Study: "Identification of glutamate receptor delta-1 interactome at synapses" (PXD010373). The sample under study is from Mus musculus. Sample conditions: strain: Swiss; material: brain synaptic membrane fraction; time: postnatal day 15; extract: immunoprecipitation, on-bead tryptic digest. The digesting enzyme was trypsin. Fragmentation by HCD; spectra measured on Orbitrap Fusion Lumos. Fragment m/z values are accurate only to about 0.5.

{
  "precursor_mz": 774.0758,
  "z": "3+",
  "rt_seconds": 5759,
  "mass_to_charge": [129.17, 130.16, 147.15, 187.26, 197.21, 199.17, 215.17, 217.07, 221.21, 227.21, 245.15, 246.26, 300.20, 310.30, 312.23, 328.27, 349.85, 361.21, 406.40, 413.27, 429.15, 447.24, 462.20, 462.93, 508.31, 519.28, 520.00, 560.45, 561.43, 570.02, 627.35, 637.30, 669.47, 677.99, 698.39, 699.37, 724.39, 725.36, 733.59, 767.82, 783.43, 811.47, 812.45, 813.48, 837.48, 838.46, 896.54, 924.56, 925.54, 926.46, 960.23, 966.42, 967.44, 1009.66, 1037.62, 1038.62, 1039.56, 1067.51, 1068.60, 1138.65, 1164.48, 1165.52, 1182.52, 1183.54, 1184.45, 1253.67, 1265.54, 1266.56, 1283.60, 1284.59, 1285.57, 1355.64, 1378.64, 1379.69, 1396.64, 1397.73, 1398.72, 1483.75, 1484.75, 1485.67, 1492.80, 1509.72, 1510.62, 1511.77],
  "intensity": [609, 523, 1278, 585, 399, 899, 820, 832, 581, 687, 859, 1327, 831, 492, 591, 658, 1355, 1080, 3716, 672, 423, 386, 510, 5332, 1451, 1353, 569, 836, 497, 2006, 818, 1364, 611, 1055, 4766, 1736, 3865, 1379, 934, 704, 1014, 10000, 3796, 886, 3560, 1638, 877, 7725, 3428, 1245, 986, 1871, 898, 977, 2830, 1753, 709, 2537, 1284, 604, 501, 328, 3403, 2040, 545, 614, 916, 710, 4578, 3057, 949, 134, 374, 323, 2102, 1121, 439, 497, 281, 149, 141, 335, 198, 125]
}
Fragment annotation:
y1: 147.15
y2: 246.26
b6(2+): 349.85
y3: 361.21
b7(2+): 406.40
b8(2+): 462.93
y4: 508.31
b9(2+): 519.28
b10(2+): 570.02
b5: 627.35
y5: 637.30
b12(2+): 677.99
b6: 698.39
b6 isotope: 699.37
y6: 724.39
y6 isotope: 725.36
b13-H2O(2+): 733.59
a7: 783.43
b7: 811.47
b7 isotope: 812.45
y7: 837.48
y7 isotope: 838.46
a8: 896.54
b8: 924.56
b8 isotope: 925.54
y8: 966.42
y8 isotope: 967.44
a9: 1009.66
b9: 1037.62
b9 isotope: 1038.62
y9: 1067.51
y9 isotope: 1068.60
b10: 1138.65
y10-H2O: 1164.48
y10: 1182.52
y10 isotope: 1183.54
b11: 1253.67
y11: 1283.60
y11 isotope: 1284.59
y12-H2O: 1378.64
y12: 1396.64
y12 isotope: 1397.73
b13: 1483.75
b13 isotope: 1484.75
y13: 1509.72
y13 isotope: 1510.62
Peptide call: RMEPIAIIITDTEISEFDVK (prob. 99%)
Elemental formula: C103H170N24O34S
Mass error: +1.0 ppm
Matched intensity: 81%
Cleavages seen: 15 of 19
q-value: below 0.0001
From protein: A-kinase anchor protein 5 (Akap5, D3YVF0)
Location: 652-671
Taxon: Mus musculus